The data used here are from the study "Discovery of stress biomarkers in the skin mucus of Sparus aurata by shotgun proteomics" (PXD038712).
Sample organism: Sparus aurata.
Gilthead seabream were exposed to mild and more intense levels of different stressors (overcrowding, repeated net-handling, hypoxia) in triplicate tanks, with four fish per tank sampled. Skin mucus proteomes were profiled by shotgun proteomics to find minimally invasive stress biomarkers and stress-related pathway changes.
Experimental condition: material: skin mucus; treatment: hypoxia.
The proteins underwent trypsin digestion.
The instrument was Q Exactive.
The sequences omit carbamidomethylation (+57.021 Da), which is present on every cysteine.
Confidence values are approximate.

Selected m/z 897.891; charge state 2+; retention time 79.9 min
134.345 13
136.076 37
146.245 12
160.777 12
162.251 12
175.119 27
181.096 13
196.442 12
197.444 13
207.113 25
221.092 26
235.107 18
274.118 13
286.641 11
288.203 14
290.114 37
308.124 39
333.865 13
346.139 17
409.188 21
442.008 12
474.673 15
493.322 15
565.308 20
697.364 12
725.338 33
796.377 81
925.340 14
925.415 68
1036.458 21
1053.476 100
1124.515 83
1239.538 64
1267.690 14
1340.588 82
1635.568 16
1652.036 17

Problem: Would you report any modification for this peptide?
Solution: No, none.

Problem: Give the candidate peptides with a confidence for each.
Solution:
  YGSFTDAQEACNYIR: very strong

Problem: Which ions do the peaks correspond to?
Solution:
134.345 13 ?
136.076 37 imm Y
146.245 12 ?
160.777 12 ?
162.251 12 ?
175.119 27 y1
181.096 13 ?
196.442 12 ?
197.444 13 ?
207.113 25 SF-CO internal
221.092 26 b2
235.107 18 SF internal
274.118 13 ?
286.641 11 ?
288.203 14 y2
290.114 37 b3-H2O
308.124 39 b3
333.865 13 ?
346.139 17 ?
409.188 21 ?
442.008 12 ?
474.673 15 ?
493.322 15 ?
565.308 20 y4
697.364 12 ?
725.338 33 y5
796.377 81 y6
925.340 14 ?
925.415 68 y7
1036.458 21 y8-NH3
1053.476 100 y8
1124.515 83 y9
1239.538 64 y10
1267.690 14 ?
1340.588 82 y11
1635.568 16 ?
1652.036 17 ?

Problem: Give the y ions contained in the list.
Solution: y1, y2, y4, y5, y6, y7, y8, y9, y10 and y11.